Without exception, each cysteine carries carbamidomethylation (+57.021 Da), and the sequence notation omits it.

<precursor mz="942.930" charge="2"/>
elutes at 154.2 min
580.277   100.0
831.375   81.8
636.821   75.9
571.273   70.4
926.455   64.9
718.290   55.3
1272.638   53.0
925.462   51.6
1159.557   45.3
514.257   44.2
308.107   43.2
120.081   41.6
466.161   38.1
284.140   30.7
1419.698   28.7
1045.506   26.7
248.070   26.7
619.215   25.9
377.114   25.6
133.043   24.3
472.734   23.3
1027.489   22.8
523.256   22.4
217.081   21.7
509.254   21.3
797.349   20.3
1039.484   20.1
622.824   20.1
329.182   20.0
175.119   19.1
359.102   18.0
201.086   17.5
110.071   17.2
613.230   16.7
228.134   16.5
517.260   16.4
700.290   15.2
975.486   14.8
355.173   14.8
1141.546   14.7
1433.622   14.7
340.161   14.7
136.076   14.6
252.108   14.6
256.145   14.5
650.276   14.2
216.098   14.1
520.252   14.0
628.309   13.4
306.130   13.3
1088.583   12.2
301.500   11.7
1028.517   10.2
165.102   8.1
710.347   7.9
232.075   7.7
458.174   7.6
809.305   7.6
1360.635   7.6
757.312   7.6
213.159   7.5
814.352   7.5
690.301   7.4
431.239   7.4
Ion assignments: y3 = 306.130, y4 = 466.161, y5 = 613.230, b2 = 252.108, b5 = 619.215, b6 = 718.290, b7 = 831.375, b8^2 = 472.734, b9 = 1045.506, b9^2 = 523.256, b10 = 1159.557, b10^2 = 580.277, b11 = 1272.638, b11^2 = 636.821, b12 = 1419.698, b12^2 = 710.347, y2-H2O = 201.086, b7-NH3 = 814.352, b8-H2O = 926.455, b9-H2O = 1027.489, b9-H2O^2 = 514.257, b10-H2O = 1141.546, b10-H2O^2 = 571.273, b11-NH3^2 = 628.309, internal VL = 213.159, internal TN = 216.098, internal SE = 217.081, internal NI = 228.134, internal CS = 248.070, internal FC = 308.107, internal LTN = 329.182, internal CSE-H2O = 359.102, internal CSE = 377.114, H immonium = 110.071, F immonium = 120.081, C(cam) immonium = 133.043
Top hit: NHDHDVLLTNIFCSEA
How sure: high, 99%
Modifications: only the fixed ones; Elemental formula: C80H121N23O28S; Calculated monoisotopic mass: 1883.8472 Da; Bond coverage: 10 of 15; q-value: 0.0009; Neutral mass: 1883.845 Da; Termini: one end was not made by the enzyme; Order not shown by the fragments: N1-H2, D3-D5, S14-A16

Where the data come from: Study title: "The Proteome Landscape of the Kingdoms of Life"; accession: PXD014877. The peptides come from proteins digested with trypsin. Spectra were recorded on Q Exactive using HCD fragmentation.